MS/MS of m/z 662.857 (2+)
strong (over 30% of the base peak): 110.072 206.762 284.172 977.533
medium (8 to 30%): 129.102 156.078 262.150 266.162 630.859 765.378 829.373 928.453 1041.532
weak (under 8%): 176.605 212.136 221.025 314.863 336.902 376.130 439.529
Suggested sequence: M[Oxidation]AERPLDVIHK
Probability: 0.80
Precursor neutral mass: 1323.699 Da
Peak annotations: immonium H = 110.072 | y2 = 284.172 | y2-H2O = 266.162 | parent-CH4SO^2 = 630.859 | b9 = 1041.532 | b7 = 829.373 | y1-H2O = 129.102 | b8 = 928.453

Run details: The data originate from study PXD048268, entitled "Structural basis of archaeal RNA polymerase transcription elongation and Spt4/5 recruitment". Sampled organism(s): Pyrococcus furiosus. Experimental condition: strain: HisOnly; material: His-tag affinity eluate from cell lysate; genotype: plasmid expressing 6xHis-tag only; treatment: pulldown bait: His-tag only (control); time: 12 hours growth; medium: half-strength SME with yeast extract, peptone, pyruvate; setting: 95 °C, anaerobic. The protease here was trypsin. The mass spectrometer was Q Exactive HF.